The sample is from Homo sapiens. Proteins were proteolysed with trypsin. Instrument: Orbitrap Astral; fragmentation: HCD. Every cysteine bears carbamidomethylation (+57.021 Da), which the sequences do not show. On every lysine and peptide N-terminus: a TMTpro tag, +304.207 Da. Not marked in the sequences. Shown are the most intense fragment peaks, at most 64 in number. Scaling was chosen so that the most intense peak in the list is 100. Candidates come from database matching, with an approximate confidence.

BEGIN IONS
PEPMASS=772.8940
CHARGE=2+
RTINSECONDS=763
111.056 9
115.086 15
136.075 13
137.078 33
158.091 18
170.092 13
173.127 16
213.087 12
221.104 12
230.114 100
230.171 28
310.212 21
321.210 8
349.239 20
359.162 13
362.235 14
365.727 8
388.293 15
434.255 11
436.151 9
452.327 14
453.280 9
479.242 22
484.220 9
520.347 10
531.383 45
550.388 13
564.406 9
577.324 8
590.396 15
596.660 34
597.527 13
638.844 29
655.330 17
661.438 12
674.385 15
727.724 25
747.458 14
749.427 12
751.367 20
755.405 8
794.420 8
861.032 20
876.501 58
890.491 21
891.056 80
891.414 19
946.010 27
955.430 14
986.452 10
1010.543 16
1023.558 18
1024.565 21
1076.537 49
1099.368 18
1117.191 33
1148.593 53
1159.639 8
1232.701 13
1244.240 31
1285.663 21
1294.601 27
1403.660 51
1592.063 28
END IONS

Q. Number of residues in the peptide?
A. 10 residues in total.

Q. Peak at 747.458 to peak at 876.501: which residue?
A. The gap comes to 129.043. The residue that fits is glutamate (E), residue mass 129.043.

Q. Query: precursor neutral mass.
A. 1543.773 Da, from (m/z − 1.00728) × 2.

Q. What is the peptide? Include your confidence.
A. ELLSEFYEPN - 99%

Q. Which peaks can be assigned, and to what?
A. y2 +PN 230.114, y3 +E 359.162, b1 +E 434.255, b4 +LLS 747.458, b5 +E 876.501, b6 +F 1023.558, y2-NH3 213.087, imm. Y 136.075, b6 M+1 1024.565

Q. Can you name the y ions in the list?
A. y2 and y3.

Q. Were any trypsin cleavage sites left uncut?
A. No site was missed.

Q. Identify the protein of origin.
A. Protein RUFY3 (RUFY3, Q7L099), residues 188 to 197.

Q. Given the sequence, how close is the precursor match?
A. That is an error of +0.2 ppm, since the calculated m/z is 772.8938.